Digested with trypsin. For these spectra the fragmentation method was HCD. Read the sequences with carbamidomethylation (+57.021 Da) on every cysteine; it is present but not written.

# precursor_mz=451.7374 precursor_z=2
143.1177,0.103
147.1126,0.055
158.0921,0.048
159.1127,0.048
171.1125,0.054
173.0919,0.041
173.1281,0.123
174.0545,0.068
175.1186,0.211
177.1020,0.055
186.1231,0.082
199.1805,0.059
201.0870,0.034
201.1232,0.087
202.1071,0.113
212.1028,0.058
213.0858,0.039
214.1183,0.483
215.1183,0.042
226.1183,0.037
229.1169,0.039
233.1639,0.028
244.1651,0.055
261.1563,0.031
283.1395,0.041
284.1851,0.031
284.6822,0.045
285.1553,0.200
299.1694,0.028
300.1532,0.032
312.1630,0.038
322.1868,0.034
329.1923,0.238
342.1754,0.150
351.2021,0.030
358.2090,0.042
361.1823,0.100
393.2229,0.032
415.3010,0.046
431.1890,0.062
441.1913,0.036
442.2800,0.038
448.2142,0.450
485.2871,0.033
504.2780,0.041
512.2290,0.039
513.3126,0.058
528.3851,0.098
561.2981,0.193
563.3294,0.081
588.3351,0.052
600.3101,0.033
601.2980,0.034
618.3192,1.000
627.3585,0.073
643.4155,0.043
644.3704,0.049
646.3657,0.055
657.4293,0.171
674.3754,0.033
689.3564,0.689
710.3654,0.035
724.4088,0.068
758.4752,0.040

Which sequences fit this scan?
[Carbamyl]-GLAGISGER [0.99]

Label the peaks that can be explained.
175.1186 -> y1, 361.1823 -> y3, 448.2142 -> y4, 561.2981 -> y5, 618.3192 -> y6, 689.3564 -> y7, 214.1183 -> b2, 285.1553 -> b3, 342.1754 -> b4, 158.0921 -> y1-NH3, 431.1890 -> y4-NH3, 600.3101 -> y6-H2O, 601.2980 -> y6-NH3, 186.1231 -> a2, 143.1177 -> int(GI-CO), 171.1125 -> int(GI), 173.1281 -> int(IS-CO), 201.1232 -> int(IS)

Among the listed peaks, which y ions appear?
y1, y3, y4, y5, y6 and y7.